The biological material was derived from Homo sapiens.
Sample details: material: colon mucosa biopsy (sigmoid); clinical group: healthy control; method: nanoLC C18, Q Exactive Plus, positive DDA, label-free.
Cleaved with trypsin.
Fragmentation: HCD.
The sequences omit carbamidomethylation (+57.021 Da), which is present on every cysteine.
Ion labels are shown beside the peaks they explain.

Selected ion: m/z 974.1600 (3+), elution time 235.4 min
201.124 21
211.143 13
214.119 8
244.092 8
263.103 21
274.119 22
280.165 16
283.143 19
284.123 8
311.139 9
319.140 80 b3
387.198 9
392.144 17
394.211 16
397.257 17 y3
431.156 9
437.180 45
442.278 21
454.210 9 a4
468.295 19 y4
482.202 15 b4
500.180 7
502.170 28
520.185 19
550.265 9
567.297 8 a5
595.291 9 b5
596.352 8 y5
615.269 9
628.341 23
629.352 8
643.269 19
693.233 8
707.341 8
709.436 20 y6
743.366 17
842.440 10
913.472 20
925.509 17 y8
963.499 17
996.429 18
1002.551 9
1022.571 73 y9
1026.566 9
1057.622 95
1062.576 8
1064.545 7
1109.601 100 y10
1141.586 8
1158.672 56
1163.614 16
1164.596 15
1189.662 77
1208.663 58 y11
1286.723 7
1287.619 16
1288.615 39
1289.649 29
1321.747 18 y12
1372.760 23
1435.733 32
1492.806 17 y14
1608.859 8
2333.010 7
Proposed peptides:
1) GNFYIFDVLDQDGNIVSPSEIQAHLK picked at isotope +1, 90%
Modifications: none
Matched intensity: 33%
Protein match: Carnitine O-palmitoyltransferase 2, mitochondrial (CPT2, P23786)
Location: 249-274
Protein's organism: Homo sapiens
Measured neutral mass: 2919.458 Da (M+1 peak)
Order not shown by the fragments: G1-F3, F6-D12, G13-N14, S19-E20, H24-K26